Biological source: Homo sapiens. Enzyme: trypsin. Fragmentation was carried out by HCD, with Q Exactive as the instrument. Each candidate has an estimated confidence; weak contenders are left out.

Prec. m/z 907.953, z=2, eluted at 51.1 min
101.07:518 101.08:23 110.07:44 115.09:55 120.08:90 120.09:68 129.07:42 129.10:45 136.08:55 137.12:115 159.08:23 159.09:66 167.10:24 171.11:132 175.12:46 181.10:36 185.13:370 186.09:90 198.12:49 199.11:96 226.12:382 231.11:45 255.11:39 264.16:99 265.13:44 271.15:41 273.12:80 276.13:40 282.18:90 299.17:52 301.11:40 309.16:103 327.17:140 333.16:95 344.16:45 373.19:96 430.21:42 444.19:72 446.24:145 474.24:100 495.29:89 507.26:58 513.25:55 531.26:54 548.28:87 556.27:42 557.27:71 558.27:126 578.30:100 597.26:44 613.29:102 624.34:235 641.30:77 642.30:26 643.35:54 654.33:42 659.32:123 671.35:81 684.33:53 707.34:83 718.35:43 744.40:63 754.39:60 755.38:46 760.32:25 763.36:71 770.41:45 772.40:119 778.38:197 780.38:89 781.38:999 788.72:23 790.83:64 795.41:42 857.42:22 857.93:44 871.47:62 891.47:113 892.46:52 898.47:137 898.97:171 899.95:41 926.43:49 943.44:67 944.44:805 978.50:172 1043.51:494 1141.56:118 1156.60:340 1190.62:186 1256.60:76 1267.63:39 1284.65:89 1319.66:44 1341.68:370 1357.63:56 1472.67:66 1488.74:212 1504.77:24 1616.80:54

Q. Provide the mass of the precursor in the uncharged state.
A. The expression (m/z − 1.00728) × 2 evaluates to 1813.891 Da.

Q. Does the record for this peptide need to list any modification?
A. Yes, as follows: a heavy SILAC label on R17.

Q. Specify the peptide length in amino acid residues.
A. Length: 17 residues.

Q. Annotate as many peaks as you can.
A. y1+ 185.13, y5+ 556.27, y6+ 613.29, y7+ 684.33, y8+ 781.38, y9+ 944.44, y10+ 1043.51, y11+ 1156.60, y12+ 1284.65, y13+ 1341.68, y13++ 671.35, y14+ 1488.74, y15+ 1616.80, y16++ 857.42, b2+ 199.11, b3+ 327.17, b4+ 474.24, b5+ 531.26, b6+ 659.32, b7+ 772.40, b8+ 871.47, y8-H2O+ 763.36, y9-H2O+ 926.43, y12-NH3+ 1267.63, b2-H2O+ 181.10, b3-H2O+ 309.16, b5-H2O+ 513.25, b6-H2O+ 641.30, b7-H2O+ 754.39, b7-NH3+ 755.38, a2+ 171.11, a3+ 299.17, a4+ 446.24, a7+ 744.40, int. AG 129.07, int. GQ 186.09, int. PQ-CO 198.12, int. PQ 226.12, int. QF 276.13, int. QFG 333.16, int. PQF 373.19, int. PQFG 430.21, int. PQFGQ 558.27, imm. Q 101.07, imm. F 120.08, imm. Y 136.08

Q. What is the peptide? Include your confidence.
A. TPQFGQLVYPAGGAQDR(+10.01)
Estimated confidence: 0.99
Could also be: none

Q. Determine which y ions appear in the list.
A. y1, y5, y6, y7, y8, y9, y10, y11, y12, y13, y14, y15 and y16.

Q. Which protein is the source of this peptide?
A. TATA box-binding protein-associated factor RNA polymerase I subunit C (TAF1C, Q15572), residues 223 to 239.

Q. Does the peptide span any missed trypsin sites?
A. Missed sites: 0.

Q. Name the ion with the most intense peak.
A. The annotation at m/z 781.38 is y8+, which stands for the last 8 residues (PAGGAQDR), charge 1+.